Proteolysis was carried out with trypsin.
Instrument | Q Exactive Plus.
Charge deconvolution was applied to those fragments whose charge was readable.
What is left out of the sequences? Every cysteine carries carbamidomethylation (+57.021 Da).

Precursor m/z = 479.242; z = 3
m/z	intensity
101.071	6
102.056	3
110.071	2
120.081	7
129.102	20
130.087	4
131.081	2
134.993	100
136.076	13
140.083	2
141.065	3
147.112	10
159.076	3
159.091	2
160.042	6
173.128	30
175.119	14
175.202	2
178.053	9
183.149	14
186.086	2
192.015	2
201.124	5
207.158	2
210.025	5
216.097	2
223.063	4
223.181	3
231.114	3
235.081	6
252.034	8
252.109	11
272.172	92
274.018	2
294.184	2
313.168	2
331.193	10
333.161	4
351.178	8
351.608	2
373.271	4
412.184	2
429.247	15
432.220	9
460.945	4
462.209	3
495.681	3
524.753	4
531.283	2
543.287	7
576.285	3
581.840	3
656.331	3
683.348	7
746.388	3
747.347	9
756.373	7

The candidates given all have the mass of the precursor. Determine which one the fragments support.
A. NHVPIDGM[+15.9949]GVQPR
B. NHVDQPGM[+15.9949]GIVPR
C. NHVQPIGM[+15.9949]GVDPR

C
Tally of matched b and y ions: 4 for A, 4 for B and 8 for C.

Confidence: 0.99
Assigned peaks:
mz,ion
272.172,y2
175.119,y1
252.109,b2
747.347,y7
351.178,b3
543.287,y5
683.348,y7-CH4SO
235.081,b2-NH3
101.071,imm. Q
746.388,b7
231.114,b4-H2O(2+)
576.285,b5
462.209,b4-NH3
110.071,imm. H